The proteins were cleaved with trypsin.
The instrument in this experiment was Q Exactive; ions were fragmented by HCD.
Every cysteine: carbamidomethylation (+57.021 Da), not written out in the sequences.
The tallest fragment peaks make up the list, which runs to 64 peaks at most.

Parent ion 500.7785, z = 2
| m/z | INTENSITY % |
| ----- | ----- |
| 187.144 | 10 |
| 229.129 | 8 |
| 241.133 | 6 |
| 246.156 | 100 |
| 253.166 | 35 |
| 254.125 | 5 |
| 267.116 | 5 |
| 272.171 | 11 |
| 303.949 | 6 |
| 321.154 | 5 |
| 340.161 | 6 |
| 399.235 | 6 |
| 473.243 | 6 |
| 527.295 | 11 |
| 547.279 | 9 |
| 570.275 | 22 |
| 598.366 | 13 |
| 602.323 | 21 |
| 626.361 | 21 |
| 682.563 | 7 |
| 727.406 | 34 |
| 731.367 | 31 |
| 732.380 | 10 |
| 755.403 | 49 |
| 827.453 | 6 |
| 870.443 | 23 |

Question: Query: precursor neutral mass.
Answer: Neutral mass: 999.542 Da; formula: (m/z − 1.00728) × 2.

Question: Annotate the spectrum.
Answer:
- y2, 246.156
- b6, 755.403
- b2-NH3, 253.166
- a6, 727.406
- y6, 731.367
- y7-NH3, 870.443
- b5, 626.361
- y5, 602.323
- a5, 598.366
- b4, 527.295
- y2-NH3, 229.129
- b3, 399.235

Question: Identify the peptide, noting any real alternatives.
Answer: LREQVEAR (almost certain)